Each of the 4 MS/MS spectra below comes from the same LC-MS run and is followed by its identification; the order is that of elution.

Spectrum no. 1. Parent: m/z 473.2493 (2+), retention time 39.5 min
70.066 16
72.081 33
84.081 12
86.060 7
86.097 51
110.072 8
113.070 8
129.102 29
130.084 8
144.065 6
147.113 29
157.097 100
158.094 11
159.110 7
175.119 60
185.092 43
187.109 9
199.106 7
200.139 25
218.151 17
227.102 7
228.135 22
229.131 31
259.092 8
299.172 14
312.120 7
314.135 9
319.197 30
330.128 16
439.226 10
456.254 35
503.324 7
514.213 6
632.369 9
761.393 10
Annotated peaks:
147.113  y1 +K
218.151  y2 +A
319.197  y3 +T
503.324  y5 +AI
632.369  y6 +E
761.393  y7 +E
185.092  b2 +[Delta:H(2)C(2)]-SA
314.135  b3 +E
514.213  b5 +EA
129.102  y1-H2O
130.084  y1-NH3
200.139  y2-H2O
86.060  a1
157.097  a2
259.092  int. EE
312.120  int. AEE-H2O
330.128  int. AEE
84.081  immonium K-NH3
86.097  immonium L/I
Likeliest peptide: [Delta:H(2)C(2)]-SAEEAITAK
Certainty: high
Not ruled out: n/a

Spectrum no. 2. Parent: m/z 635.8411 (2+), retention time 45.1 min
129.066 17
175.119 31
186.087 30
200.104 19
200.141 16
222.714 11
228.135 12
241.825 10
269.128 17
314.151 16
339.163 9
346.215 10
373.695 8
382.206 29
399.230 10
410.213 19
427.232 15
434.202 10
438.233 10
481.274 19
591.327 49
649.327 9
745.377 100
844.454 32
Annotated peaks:
346.215  y4
745.377  y8
844.454  y9 +V
129.066  b2 +GA
200.104  b3 +A
314.151  b4 +N
427.232  b5 +I
200.141  y2-H2O
410.213  b5-NH3
186.087  int. AN
228.135  int. NI
Likeliest peptide: GAANIVPNSTGAAK
Certainty: high
Not ruled out: n/a

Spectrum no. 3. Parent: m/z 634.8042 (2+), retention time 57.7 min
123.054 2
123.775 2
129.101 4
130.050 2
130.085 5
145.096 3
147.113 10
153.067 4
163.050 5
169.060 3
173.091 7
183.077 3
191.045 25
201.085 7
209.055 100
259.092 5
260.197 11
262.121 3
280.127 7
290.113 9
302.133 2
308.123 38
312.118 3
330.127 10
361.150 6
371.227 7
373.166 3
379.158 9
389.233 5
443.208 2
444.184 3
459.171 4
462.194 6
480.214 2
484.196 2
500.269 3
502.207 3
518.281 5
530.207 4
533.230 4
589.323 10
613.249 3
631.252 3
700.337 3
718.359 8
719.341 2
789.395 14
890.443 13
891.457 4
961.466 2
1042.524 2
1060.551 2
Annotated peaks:
147.113  y1 +K
260.197  y2 +I
389.233  y3 +E
518.281  y4 +E
589.323  y5 +A
718.359  y6 +E
789.395  y7 +A
890.443  y8 +T
961.466  y9 +A
1060.551  y10 +V
209.055  b2 +E[Cation:Na]G
308.123  b3 +V
379.158  b4 +A
480.214  b5 +T
129.101  y1-H2O
130.085  y1-NH3
371.227  y3-H2O
500.269  y4-H2O
700.337  y6-H2O
1042.524  y10-H2O
191.045  b2-H2O
290.113  b3-H2O
361.150  b4-H2O
462.194  b5-H2O
533.230  b6-H2O
280.127  a3
145.096  int. AT-CO
173.091  int. AT
183.077  int. AE-H2O
201.085  int. AE
259.092  int. EE
302.133  int. TAE
312.118  int. EAE-H2O
330.127  int. EAE
459.171  int. EAEE
Likeliest peptide: EGVATAEAEEIK and a sodium ion in place of a proton (+21.982 Da), position not fixed by the fragments
Certainty: high
Not ruled out: n/a

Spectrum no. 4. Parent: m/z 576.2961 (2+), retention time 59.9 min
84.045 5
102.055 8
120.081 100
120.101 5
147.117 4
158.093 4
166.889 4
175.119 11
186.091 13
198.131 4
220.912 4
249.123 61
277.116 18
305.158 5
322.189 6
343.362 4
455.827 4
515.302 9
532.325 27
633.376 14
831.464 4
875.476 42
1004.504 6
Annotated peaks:
175.119  y1 +R
322.189  y2 +F
532.325  y4 +PL
633.376  y5 +T
875.476  y8 +GGQ
1004.504  y9 +E
277.116  b2 +FE
158.093  y1-NH3
305.158  y2-NH3
515.302  y4-NH3
249.123  a2
84.045  immonium E-H2O
102.055  immonium E
120.081  immonium F
Likeliest peptide: FEGGQTPLFR
Certainty: very high
Not ruled out: n/a

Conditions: Organisms in this study: Streptococcus pneumoniae TIGR4 and Streptococcus pneumoniae D39. The digestion used trypsin. Recorded with HCD fragmentation (instrument: Q Exactive HF).